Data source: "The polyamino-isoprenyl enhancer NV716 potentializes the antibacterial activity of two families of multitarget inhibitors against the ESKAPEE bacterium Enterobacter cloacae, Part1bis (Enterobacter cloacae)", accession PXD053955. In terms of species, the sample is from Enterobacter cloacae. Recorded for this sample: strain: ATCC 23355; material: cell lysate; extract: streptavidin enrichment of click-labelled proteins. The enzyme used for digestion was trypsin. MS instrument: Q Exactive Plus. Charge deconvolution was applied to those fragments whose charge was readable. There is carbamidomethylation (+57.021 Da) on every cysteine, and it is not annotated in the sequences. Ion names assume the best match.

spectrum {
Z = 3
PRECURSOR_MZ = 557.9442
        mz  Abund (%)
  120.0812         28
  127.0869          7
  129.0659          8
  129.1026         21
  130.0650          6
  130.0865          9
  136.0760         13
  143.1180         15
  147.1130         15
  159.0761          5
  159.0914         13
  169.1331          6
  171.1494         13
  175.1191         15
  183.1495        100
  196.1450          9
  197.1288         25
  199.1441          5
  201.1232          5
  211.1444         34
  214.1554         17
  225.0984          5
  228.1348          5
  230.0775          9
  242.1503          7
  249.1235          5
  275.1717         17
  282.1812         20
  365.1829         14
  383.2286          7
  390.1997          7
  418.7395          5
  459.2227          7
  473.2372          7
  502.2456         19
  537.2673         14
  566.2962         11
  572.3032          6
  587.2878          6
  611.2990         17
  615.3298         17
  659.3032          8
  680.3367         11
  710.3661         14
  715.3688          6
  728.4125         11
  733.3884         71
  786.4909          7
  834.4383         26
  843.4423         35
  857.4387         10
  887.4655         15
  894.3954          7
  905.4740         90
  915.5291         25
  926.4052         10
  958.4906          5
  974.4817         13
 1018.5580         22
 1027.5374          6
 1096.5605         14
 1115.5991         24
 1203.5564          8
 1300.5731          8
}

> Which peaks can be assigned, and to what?
y1	147.11
y3	365.18
y4	502.25
y5	615.33
y6	728.41
y7	843.44
y8	974.48
y10	1203.56
y11(2+)	659.30
b2	242.15
y1-H2O	129.10
y1-NH3	130.09
y11-NH3	1300.57
b5-H2O	566.30
b6-H2O	680.34
b8-H2O	926.41
a2	214.16

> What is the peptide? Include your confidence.
QILNDNMDILHSMK, 99%